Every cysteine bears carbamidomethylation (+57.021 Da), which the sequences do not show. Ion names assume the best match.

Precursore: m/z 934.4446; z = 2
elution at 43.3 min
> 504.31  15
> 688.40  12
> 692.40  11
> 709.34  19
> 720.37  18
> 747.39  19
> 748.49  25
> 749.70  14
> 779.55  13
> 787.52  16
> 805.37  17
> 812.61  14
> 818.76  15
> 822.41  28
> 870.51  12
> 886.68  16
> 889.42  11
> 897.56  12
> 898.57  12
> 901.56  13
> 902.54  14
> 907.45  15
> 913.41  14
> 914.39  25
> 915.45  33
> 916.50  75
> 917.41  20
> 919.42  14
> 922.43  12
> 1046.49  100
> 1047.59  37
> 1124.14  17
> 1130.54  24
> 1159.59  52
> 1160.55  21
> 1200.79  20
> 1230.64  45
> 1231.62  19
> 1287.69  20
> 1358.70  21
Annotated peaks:
504.31  y(4)
720.37  y(6) +SE
1046.49  y(9) +DPN
1159.59  y(10) +L
1230.64  y(11) +A
1358.70  y(12) +Q
779.55  y(14)(2+) +AQ
709.34  b(6)
822.41  b(7) +L
692.40  b(6)-NH3
805.37  b(7)-NH3
919.42  b(8)-H2O
1130.54  b(10)-H2O
1047.59  y(9) M+1
1160.55  y(10) M+1
1231.62  y(11) M+1
Top candidate: YFAQQALDPNSESIER (prob. 0.90)
Modifications: none | Mass error: -0.1 ppm | Observed mass: 1866.875 Da | Order taken from the database: Y1-F2, A3-Q4, D8-N10, S11-E12, S13-R16

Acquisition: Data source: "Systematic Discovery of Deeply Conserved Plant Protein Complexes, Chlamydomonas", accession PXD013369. Biological source: Chlamydomonas reinhardtii. Sample conditions: run type: fraction series; material: whole cells; fraction: 50. Proteins were subjected to digestion with trypsin. Fragmentation = CID. Fragment tolerance: 0.5 m/z.